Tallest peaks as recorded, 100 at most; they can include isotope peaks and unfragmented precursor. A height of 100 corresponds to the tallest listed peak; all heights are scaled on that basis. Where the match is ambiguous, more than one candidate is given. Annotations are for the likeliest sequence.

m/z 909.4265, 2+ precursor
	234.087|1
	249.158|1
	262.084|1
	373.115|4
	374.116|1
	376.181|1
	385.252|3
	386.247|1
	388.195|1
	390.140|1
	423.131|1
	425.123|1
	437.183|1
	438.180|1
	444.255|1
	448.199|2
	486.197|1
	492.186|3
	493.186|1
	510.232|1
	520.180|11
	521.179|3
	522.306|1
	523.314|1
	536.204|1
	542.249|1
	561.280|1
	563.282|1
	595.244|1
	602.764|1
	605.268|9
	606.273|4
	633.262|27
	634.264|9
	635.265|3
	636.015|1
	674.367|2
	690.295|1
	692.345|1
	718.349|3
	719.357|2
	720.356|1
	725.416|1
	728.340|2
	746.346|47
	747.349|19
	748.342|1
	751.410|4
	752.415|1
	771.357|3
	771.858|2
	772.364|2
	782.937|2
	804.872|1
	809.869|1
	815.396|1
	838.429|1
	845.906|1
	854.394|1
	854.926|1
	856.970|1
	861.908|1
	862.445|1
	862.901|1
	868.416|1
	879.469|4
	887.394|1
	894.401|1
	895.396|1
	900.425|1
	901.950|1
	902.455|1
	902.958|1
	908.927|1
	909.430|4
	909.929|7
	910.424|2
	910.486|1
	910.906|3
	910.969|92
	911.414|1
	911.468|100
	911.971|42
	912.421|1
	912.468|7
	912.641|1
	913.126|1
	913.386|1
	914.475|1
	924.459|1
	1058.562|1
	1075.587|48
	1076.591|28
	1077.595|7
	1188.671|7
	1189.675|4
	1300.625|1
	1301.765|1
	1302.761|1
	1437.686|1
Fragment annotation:
y4 448.199
y5 +L 561.280
y6 +L 674.367
y8 +SY 924.459
y14++ 771.357
b3 +IYC[Carbamidomethyl] 437.183
b5 +TG 595.244
b8 +GEL 894.401
a2 249.158
p-H2O++ 900.425
p++ 909.430
y14++ M+1 771.858
y14++ M+2 772.364
p++ M+1 909.929
p++ M+2 910.424
Peptide: IYC[Carbamidomethyl]TGGELSYLLGEDK (confidence 0.90)
Chemical formula: C80H124N18O28S
Calculated mass: 1816.8553 Da
Bond coverage: 7 of 15
Stretches of unproven order: I1-Y2, T4-G5, G6-L8, S9-Y10, G13-K16

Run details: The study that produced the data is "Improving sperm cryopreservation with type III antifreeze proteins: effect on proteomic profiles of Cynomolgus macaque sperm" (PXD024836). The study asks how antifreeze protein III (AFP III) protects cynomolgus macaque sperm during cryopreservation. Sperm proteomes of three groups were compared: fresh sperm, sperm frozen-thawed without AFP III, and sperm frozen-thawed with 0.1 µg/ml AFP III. Conditions of this sample: organism: Macaca fascicularis; material: sperm. The proteins underwent trypsin digestion. Data were collected on timsTOF Pro.